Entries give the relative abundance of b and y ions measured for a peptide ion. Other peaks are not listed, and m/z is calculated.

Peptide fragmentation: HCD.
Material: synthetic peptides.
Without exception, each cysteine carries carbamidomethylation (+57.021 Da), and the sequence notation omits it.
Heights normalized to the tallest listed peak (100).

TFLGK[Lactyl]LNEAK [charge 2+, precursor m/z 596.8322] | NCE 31
m/z 147.1128 intensité 14 y1
m/z 218.1499 intensité 13 y2
m/z 249.1234 intensité 100 b2
m/z 347.1925 intensité 4 y3
m/z 362.2074 intensité 6 b3
m/z 387.7214 intensité 1 y6++
m/z 416.2322 intensité 1 y7++
m/z 419.2289 intensité 1 b4
m/z 461.2354 intensité 23 y4
m/z 472.7742 intensité 8 y8++
m/z 574.3195 intensité 23 y5
m/z 619.3450 intensité 1 b5
m/z 774.4356 intensité 10 y6
m/z 831.4570 intensité 78 y7
m/z 944.5411 intensité 62 y8
m/z 975.5146 intensité 1 b8
m/z 1091.6095 intensité 3 y9

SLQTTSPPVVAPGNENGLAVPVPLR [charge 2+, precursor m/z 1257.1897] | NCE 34
m/z 175.1190 intensité 21 y1
m/z 201.1234 intensité 11 b2
m/z 288.2030 intensité 4 y2
m/z 329.1819 intensité 13 b3
m/z 385.2558 intensité 21 y3
m/z 581.3770 intensité 48 y5
m/z 680.4454 intensité 7 y6
m/z 751.4825 intensité 6 y7
m/z 921.5880 intensité 10 y9
m/z 948.5387 intensité 16 y19++
m/z 1035.6310 intensité 11 y10
m/z 1164.6736 intensité 7 y11
m/z 1335.7379 intensité 13 y13
m/z 1432.7906 intensité 100 y14
m/z 1503.8278 intensité 50 y15
m/z 1602.8962 intensité 21 y16
m/z 1701.9646 intensité 4 y17
m/z 1799.0173 intensité 13 y18
m/z 1896.0702 intensité 35 y19
m/z 1983.1022 intensité 6 y20

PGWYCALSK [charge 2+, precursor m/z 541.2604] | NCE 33
m/z 147.1128 intensité 26 y1
m/z 155.0815 intensité 34 b2
m/z 234.1448 intensité 36 y2
m/z 341.1608 intensité 24 b3
m/z 347.2289 intensité 18 y3
m/z 418.2660 intensité 18 y4
m/z 464.2233 intensité 3 y7++
m/z 504.2242 intensité 8 b4
m/z 578.2966 intensité 31 y5
m/z 664.2548 intensité 7 b5
m/z 735.2919 intensité 18 b6
m/z 741.3600 intensité 55 y6
m/z 848.3760 intensité 7 b7
m/z 927.4393 intensité 32 y7
m/z 984.4608 intensité 100 y8

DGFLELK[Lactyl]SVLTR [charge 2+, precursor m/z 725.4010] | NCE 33
m/z 173.0557 intensité 5 b2
m/z 175.1190 intensité 45 y1
m/z 276.1666 intensité 12 y2
m/z 320.1241 intensité 59 b3
m/z 389.2507 intensité 16 y3
m/z 433.2082 intensité 10 b4
m/z 488.3191 intensité 11 y4
m/z 562.2507 intensité 9 b5
m/z 575.3511 intensité 63 y5
m/z 775.4672 intensité 75 y6
m/z 888.5513 intensité 95 y7
m/z 1017.5939 intensité 100 y8
m/z 1130.6780 intensité 37 y9

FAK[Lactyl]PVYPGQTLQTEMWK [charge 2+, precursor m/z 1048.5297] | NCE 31
m/z 147.1128 intensité 3 y1
m/z 219.1128 intensité 7 b2
m/z 333.1921 intensité 7 y2
m/z 419.2289 intensité 100 b3
m/z 464.2326 intensité 2 y3
m/z 516.2817 intensité 2 b4
m/z 582.7896 intensité 1 y9++
m/z 593.2752 intensité 1 y4
m/z 615.3501 intensité 8 b5
m/z 659.8267 intensité 7 y11++
m/z 694.3229 intensité 7 y5
m/z 741.3583 intensité 13 y12++
m/z 778.4134 intensité 11 b6
m/z 822.3815 intensité 3 y6
m/z 839.4189 intensité 9 y14++
m/z 875.4662 intensité 2 b7
m/z 882.4373 intensité 1 b15++
m/z 932.4876 intensité 1 b8
m/z 935.4655 intensité 3 y7
m/z 939.4769 intensité 12 y15++
m/z 1036.5132 intensité 6 y8
m/z 1164.5718 intensité 3 y9
m/z 1221.5933 intensité 4 y10
m/z 1318.6460 intensité 70 y11
m/z 1481.7094 intensité 15 y12
m/z 1580.7777 intensité 7 y13
m/z 1677.8304 intensité 32 y14
m/z 1763.8673 intensité 1 b15

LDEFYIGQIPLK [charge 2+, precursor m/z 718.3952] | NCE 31
m/z 147.1128 intensité 8 y1
m/z 229.1183 intensité 48 b2
m/z 260.1969 intensité 3 y2
m/z 328.2105 intensité 1 y6++
m/z 357.2496 intensité 100 y3
m/z 358.1609 intensité 32 b3
m/z 470.3337 intensité 16 y4
m/z 505.2293 intensité 3 b4
m/z 598.3923 intensité 4 y5
m/z 604.3397 intensité 2 y10++
m/z 655.4138 intensité 58 y6
m/z 668.2926 intensité 2 b5
m/z 768.4978 intensité 33 y7
m/z 931.5612 intensité 41 y8
m/z 1078.6295 intensité 8 y9
m/z 1207.6721 intensité 3 y10